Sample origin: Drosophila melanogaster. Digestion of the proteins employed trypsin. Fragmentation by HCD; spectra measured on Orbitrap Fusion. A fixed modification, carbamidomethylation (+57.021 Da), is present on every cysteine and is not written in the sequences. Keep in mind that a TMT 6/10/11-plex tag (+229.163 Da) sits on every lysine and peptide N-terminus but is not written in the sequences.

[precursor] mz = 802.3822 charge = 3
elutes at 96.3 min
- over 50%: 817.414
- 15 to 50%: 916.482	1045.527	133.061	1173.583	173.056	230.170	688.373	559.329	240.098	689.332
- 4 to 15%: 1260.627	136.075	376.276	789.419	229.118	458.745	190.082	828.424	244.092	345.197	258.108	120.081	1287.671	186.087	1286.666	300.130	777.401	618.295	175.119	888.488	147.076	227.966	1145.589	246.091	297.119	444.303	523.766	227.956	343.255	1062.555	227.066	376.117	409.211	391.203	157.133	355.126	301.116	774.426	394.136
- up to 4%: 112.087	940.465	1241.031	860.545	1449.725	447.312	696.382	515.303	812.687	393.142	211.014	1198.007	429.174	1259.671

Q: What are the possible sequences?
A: LTDEEVEQLLANMEDQQGN, 99%

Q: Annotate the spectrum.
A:
ion	m/z
b5	817.41
b6	916.48
b7	1045.53
y1	133.06
b8	1173.58
y2-17	173.06
cleaved tag	230.17
b4	688.37
b3	559.33
int EQ-18	240.10
a5	789.42
int EV	229.12
y2	190.08
int DQ	244.09
int EQ	258.11
b9 iso1	1287.67
int AN	186.09
b9	1286.67
y3-18	300.13
a6	888.49
a8	1145.59
int NM	246.09
b2	444.30
b1	343.26
int MED	376.12
y3-17	301.12
y4-17	429.17

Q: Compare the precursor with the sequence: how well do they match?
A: m/z (calc) = 802.3828; error = -0.8 ppm.

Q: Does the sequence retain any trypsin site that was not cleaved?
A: Count: 0.

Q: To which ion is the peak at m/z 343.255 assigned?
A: That's b1 at m/z 343.255, in other words the first residue (L), charge 1+.